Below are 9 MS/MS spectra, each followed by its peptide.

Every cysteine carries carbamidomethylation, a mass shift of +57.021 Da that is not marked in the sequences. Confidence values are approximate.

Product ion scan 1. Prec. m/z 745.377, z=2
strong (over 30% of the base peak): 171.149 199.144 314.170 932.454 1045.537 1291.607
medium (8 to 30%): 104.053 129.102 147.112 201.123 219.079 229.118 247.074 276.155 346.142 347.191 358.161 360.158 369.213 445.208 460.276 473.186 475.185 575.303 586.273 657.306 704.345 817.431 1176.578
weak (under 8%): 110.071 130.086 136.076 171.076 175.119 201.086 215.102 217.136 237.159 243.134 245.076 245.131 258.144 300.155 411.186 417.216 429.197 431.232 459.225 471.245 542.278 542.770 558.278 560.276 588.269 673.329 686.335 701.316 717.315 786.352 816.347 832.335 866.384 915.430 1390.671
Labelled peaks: 147.112 y1 +K, 276.155 y2 +E, 347.191 y3 +A, 460.276 y4 +I, 575.303 y5 +D, 704.345 y6 +E, 817.431 y7 +I, 932.454 y8 +D, 1045.537 y9 +I, 1176.578 y10 +M, 1291.607 y11 +D, 1390.671 y12 +V, 199.144 b2 +VV, 314.170 b3 +D, 445.208 b4 +M, 129.102 y1-H2O, 130.086 y1-NH3, 258.144 y2-H2O, 558.278 y5-NH3, 686.335 y6-H2O, 915.430 y8-NH3, 171.149 a2, 417.216 a4, 201.086 int AE, 201.123 int ID-CO, 215.102 int VD, 217.136 int MI-CO, 219.079 int DM-CO, 229.118 int ID, 243.134 int IE, 245.076 int ED, 245.131 int MI, 247.074 int DM, 300.155 int DIA, 346.142 int VDM, 358.161 int DIE, 360.158 int DMI, 429.197 int EDIA, 459.225 int VDMI, 471.245 int IDIE, 473.186 int DIED, 475.185 int DMID, 104.053 imm M
Proposed peptide: VVDMIDIEDIAEK, probability 0.99

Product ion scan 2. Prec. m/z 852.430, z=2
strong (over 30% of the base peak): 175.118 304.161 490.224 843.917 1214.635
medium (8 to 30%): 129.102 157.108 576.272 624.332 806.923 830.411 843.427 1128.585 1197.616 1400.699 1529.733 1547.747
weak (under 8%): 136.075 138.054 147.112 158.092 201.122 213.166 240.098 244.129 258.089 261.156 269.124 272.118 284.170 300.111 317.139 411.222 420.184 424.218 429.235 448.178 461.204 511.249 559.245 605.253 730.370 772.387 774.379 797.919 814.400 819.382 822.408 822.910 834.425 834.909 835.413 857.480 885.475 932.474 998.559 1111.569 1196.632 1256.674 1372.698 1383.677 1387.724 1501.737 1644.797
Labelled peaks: 175.118 y1 +R, 304.161 y2 +E, 490.224 y4 +GE, 605.253 y5 +D, 819.382 y7 +LT, 932.474 y8 +I, 1128.585 y10 +PV, 1256.674 y11 +K, 1387.724 y12 +M, 1547.747 y13 +C, 774.379 y13++, 317.139 b2 +RC, 448.178 b3 +M, 576.272 b4 +K, 772.387 b6 +PV, 885.475 b7 +I, 998.559 b8 +L, 1214.635 b10 +TD, 1400.699 b12 +GE, 1529.733 b13 +E, 157.108 y1-H2O, 158.092 y1-NH3, 1111.569 y10-NH3, 300.111 b2-NH3, 559.245 b4-NH3, 1196.632 b10-H2O, 1197.616 b10-NH3, 1383.677 b12-NH3, 420.184 a3, 857.480 a7, 1372.698 a12, 1501.737 a13, 843.427 prec-H2O++, 843.917 prec-NH3++
Proposed peptide: RCMKPVILTDGEER, probability 0.99

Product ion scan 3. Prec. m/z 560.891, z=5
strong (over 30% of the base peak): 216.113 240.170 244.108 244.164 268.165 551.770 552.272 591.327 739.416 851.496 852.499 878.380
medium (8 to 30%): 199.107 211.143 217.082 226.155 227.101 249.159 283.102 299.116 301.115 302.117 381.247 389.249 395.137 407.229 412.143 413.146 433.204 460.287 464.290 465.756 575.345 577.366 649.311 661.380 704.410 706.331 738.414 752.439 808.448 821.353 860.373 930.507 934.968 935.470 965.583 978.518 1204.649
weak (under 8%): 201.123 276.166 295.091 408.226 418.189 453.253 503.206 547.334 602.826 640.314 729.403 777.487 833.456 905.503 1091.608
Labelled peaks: 244.164 y2 +PK, 407.229 y3 +Y, 1204.649 y10, 602.826 y10++, 934.968 y15++, 211.143 b2 +IP, 738.414 b7, 226.155 y2-H2O, 935.470 y15++ iso1
Proposed peptide: IPIYGPPGHPEFQYPHELALHYPK, probability 0.90

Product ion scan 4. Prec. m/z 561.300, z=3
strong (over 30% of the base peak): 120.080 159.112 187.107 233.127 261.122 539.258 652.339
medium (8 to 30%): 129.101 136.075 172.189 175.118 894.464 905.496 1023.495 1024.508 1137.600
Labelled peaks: 175.118 y1 +R, 539.258 y4 +NSY, 652.339 y5 +L, 894.464 y7 +EL, 187.107 b2 +SV, 159.112 a2, 233.127 int PY-CO, 261.122 int PY, 136.075 imm Y
Proposed peptide: SVVPYLEELLNSYR, probability 0.90

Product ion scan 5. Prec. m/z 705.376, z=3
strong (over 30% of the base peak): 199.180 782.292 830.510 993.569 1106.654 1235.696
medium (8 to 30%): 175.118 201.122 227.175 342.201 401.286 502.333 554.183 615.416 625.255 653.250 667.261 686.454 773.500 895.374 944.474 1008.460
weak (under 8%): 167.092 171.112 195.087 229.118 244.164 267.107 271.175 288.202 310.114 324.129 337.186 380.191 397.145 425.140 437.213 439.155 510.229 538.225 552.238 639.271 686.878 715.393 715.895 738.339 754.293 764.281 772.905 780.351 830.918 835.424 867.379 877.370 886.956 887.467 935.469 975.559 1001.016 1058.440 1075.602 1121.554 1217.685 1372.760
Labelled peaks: 175.118 y1 +R, 288.202 y2 +L, 401.286 y3 +L, 502.333 y4 +T, 615.416 y5 +L, 686.454 y6 +A, 830.510 y8 +GS, 993.569 y9 +Y, 1106.654 y10 +I, 1235.696 y11 +E, 1372.760 y12 +H, 686.878 y12++, 715.393 y13++ +G, 772.905 y14++ +D, 886.956 y16++ +LD, 944.474 y17++ +D, 1001.016 y18++ +L, 227.175 b2 +LL, 342.201 b3 +D, 1008.460 b9, 1121.554 b10 +I, 271.175 y2-NH3, 975.559 y9-H2O, 1217.685 y11-H2O, 935.469 y17-H2O++, 199.180 a2, 167.092 int GH-CO, 195.087 int GH, 201.122 int LD-CO, 229.118 int LD, 267.107 int HE, 310.114 int DGH, 324.129 int GHE, 380.191 int HEI, 425.140 int DDGH, 437.213 int GHEI, 439.155 int DGHE, 715.895 y13++ iso1
Proposed peptide: LLDLDDGHEIYGSALTLLR, probability 0.99

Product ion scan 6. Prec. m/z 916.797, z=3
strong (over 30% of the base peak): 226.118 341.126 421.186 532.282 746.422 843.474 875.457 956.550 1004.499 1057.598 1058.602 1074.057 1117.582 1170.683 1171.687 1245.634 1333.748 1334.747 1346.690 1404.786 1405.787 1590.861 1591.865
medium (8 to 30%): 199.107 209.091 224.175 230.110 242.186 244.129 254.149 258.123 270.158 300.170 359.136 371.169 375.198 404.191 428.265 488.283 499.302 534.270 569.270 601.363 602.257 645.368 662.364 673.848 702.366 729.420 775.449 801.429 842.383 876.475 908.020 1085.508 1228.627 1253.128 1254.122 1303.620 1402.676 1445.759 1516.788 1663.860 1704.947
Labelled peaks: 404.191 y3 +NDR, 532.282 y4 +K, 645.368 y5 +I, 746.422 y6 +T, 875.457 y7 +E, 1004.499 y8 +E, 1117.582 y9 +L, 1245.634 y10 +Q, 1346.690 y11 +T, 673.848 y11++, 1445.759 y12 +V, 1516.788 y13 +A, 1663.860 y14 +F, 1074.057 y18++, 1253.128 y21++ +PTC, 244.129 b2 +DK, 602.257 b5 +PTC, 1085.508 b9, 1303.620 b11 +FA, 1402.676 b12 +V, 1228.627 y10-NH3, 226.118 b2-H2O, 341.126 int PTC-H2O, 359.136 int PTC, 421.186 int CLF, 534.270 int LCLF, 569.270 int PTCPL, 702.366 int PLCLFA
Proposed peptide: DKPTCPLCLFAVTQLEETIKNDR, probability 0.99

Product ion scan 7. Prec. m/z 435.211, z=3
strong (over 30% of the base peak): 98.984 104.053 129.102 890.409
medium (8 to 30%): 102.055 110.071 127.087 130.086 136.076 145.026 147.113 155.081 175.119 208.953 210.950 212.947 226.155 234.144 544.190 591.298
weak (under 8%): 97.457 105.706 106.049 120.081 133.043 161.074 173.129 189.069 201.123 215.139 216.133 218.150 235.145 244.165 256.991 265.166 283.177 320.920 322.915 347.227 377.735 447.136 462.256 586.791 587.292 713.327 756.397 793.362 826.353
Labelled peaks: 147.113 y1 +K, 234.144 y2 +S, 347.227 y3 +I, 462.256 y4 +D, 591.298 y5 +E, 793.362 y7 +SD, 890.409 y8 +P, 586.791 y11++ +GPK, 189.069 b2 +MG, 713.327 b7, 129.102 y1-H2O, 130.086 y1-NH3, 216.133 y2-H2O, 161.074 a2, 283.177 int GPK, 447.136 int SDED, 544.190 int PSDED, 102.055 imm E, 104.053 imm M, 587.292 y11++ iso1
Proposed peptide: MGPKPSDEDISK, probability 0.99

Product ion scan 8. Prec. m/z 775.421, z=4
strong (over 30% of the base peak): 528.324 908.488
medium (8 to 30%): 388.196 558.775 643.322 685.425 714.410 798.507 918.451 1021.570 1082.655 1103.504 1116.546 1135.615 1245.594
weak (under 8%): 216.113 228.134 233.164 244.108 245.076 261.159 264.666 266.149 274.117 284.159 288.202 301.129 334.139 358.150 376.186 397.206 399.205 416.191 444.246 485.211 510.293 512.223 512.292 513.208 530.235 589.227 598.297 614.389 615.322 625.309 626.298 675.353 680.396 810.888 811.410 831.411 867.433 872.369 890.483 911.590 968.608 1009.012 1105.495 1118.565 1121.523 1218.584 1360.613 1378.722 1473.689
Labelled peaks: 528.324 y5, 264.666 y5++, 831.411 y8 +GMD, 918.451 y9 +S, 1116.546 y11 +PT, 558.775 y11++, 1245.594 y12 +E, 1360.613 y13 +D, 1473.689 y14 +L, 810.888 y15++ +F, 867.433 y16++ +I, 1009.012 y19++ +PSV, 614.389 b6, 685.425 b7 +A, 798.507 b8 +L, 911.590 b9 +I, 968.608 b10 +G, 1082.655 b11 +N, 266.149 int PSV-H2O, 284.159 int PSV, 376.186 int FLD, 589.227 int PTSGMD
Proposed peptide: KLSTALALIGNPSVIFLDEPTSGMDPGAKR, probability 0.99

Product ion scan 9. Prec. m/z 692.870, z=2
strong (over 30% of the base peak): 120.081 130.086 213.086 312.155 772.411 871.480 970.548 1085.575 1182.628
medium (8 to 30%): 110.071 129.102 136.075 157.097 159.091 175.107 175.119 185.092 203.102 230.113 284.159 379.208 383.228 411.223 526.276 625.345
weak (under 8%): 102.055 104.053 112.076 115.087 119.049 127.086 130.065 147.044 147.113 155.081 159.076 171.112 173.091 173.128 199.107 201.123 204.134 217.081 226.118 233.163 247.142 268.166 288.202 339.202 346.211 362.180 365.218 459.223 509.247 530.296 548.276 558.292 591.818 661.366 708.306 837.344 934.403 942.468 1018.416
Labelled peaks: 175.119 y1 +R, 379.208 y3 +GF, 526.276 y4 +F, 625.345 y5 +V, 772.411 y6 +F, 871.480 y7 +V, 970.548 y8 +V, 1085.575 y9 +D, 1182.628 y10 +P, 591.818 y10++, 203.102 b2 +TT, 362.180 y3-NH3, 509.247 y4-NH3, 185.092 b2-H2O, 175.107 a2, 171.112 int TP-CO, 199.107 int TP, 213.086 int PD, 247.142 int VF, 312.155 int PDV, 346.211 int VVF, 411.223 int PDVV, 558.292 int PDVVF, 120.081 imm F
Proposed peptide: TTPDVVFVFGFR, probability 0.99

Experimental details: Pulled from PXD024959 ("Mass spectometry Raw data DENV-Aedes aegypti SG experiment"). The study covers Aedes aegypti and Dengue virus. Enzyme: trypsin.